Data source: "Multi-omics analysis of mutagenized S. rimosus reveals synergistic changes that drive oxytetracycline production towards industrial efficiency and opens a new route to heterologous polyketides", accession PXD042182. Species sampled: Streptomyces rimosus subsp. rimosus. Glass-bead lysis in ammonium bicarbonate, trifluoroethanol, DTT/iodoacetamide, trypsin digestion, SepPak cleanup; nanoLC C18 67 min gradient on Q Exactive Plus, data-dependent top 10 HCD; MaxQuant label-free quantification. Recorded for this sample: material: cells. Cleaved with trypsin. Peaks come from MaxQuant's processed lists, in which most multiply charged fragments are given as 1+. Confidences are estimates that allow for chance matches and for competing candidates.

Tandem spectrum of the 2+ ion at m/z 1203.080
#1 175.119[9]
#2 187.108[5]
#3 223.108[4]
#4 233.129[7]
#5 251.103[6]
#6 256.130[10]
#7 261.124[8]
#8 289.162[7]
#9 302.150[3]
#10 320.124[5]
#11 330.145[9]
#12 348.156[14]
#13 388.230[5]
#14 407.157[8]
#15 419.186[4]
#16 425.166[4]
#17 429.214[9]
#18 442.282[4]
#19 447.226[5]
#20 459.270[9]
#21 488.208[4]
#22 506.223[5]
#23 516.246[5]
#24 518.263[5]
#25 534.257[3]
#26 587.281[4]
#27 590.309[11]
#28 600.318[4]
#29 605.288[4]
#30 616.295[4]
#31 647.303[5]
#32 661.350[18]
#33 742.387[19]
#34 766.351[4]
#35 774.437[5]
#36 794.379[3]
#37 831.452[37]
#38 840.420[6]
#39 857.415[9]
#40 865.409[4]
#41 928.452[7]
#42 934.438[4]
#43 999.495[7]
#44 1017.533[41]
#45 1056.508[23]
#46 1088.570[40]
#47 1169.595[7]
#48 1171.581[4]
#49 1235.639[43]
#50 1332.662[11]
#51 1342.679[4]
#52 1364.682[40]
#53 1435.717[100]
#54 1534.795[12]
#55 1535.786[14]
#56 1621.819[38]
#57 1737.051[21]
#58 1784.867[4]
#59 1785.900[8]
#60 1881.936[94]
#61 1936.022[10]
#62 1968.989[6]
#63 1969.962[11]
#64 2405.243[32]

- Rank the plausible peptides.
  VSSYSPYSVAEFAWGLAMAVNR
Probability correct: 0.99
Other contenders: none

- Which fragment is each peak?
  [(1435.717, "y13"), (1881.936, "y17"), (1235.639, "y11"), (1017.533, "y9"), (1364.682, "y12"), (1088.570, "y10"), (1621.819, "y15"), (831.452, "y8"), (661.350, "y6"), (1535.786, "y14 isotope"), (348.156, "YSP internal"), (1534.795, "y14"), (590.309, "y5"), (256.130, "b3-H2O"), (459.270, "y4"), (330.145, "YSP-H2O internal"), (175.119, "y1"), (261.124, "PY internal"), (289.162, "y2"), (233.129, "PY-CO internal"), (251.103, "SY internal"), (388.230, "y3"), (506.223, "b5-H2O"), (774.437, "y7"), (647.303, "PYSVAE internal"), (518.263, "PYSVA internal"), (187.108, "b2"), (447.226, "PYSV internal"), (223.108, "SY-CO internal"), (425.166, "SSYS internal")]

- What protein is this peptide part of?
  D-lactate dehydrogenase (ldhA, A0ABY3Z962), residues 96 to 117.

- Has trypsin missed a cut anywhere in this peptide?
  No, none.